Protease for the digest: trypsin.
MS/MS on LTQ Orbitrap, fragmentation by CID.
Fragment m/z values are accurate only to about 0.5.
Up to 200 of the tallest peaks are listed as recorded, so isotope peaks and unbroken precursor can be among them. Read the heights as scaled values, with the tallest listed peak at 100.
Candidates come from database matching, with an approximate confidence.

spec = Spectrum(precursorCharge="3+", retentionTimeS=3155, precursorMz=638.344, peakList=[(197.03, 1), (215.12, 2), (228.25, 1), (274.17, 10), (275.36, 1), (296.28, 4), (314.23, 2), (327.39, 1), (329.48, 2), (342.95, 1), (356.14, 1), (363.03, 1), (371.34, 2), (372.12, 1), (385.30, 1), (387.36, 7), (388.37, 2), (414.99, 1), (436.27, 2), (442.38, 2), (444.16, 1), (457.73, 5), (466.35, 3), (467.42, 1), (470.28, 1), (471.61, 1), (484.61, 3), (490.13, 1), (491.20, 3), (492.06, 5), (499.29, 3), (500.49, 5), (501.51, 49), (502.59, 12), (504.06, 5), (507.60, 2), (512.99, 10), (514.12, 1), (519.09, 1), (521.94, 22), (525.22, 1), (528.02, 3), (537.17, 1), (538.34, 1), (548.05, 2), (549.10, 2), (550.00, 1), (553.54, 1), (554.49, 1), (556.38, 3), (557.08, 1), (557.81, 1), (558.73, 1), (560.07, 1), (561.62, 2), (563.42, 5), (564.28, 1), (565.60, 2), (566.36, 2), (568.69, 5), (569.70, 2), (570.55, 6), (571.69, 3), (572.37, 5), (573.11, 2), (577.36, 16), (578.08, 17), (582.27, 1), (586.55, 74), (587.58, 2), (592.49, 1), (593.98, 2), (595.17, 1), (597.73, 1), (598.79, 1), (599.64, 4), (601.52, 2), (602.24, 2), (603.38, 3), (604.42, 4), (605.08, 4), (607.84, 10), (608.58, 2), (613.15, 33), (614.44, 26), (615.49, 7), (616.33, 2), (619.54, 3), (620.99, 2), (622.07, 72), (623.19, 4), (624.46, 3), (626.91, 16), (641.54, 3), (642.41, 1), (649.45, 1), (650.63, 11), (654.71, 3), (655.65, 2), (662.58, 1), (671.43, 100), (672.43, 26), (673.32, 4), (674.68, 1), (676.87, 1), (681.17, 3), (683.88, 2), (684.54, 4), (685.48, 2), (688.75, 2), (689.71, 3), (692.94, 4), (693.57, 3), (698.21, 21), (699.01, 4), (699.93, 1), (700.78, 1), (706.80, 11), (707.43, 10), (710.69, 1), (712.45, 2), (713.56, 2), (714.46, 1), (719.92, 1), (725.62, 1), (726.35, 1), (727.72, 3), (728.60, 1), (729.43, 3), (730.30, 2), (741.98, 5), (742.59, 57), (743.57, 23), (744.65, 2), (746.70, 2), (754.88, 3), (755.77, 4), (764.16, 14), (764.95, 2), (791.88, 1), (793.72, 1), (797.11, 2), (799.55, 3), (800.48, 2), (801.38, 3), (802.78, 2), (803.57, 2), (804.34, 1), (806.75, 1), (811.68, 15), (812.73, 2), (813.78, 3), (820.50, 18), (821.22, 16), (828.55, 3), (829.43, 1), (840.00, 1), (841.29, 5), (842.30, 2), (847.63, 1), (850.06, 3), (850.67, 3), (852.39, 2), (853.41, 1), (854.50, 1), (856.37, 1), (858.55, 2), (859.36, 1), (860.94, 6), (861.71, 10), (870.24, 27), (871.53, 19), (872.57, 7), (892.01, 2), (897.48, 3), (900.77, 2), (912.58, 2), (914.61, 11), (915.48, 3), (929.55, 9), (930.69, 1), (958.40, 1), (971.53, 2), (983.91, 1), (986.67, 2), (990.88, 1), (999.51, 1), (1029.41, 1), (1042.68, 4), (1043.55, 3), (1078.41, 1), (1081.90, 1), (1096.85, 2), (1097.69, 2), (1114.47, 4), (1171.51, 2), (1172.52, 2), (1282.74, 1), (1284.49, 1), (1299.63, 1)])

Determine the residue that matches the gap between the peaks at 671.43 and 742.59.
The gap equals 71.16 and corresponds to alanine (A), which has a residue mass of 71.04.

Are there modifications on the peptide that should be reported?
No modification to report.

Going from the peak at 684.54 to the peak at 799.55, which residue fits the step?
Spacing 115.01 -> aspartate (D), residue mass 115.03.

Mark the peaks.
y2 +VR (274.17), y3 +I (387.36), y4 +N (501.51), y5 +I (614.44), y6 +G (671.43), y7 +A (742.59), y8 +E (871.53), y9++ +Q (500.49), y16++ (850.06), b2 +IT (215.12), b4 +VK (442.38), b5 +G (499.29), b6 +A (570.55), b7 +N (684.54), b8 +D (799.55), b9 +D (914.61), b10 +Q (1042.68), b10++ (521.94), b11++ +E (586.55), b12++ +A (622.07), b13++ +G (650.63), b14++ +I (706.80), b15++ +N (764.16), b16++ +I (820.50), b17++ +V (870.24), b3-H2O (296.28), b10-H2O++ (512.99), b11-H2O++ (577.36), b12-H2O++ (613.15), b14-H2O++ (698.21), b16-H2O++ (811.68), y3 isotope (388.37), y4 isotope (502.59), b6 isotope (571.69), b7 isotope (685.48), y7 isotope (743.57), y8 isotope (872.57), b9 isotope (915.48), b10 isotope (1043.55)

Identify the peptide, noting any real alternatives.
ITVKGANDDQEAGINIVR 99%

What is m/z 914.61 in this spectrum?
m/z 914.61 is b9: the first 9 residues (ITVKGANDD), charge 1+.

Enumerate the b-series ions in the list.
b2, b4, b5, b6, b7, b8, b9, b10, b11, b12, b13, b14, b15, b16 and b17.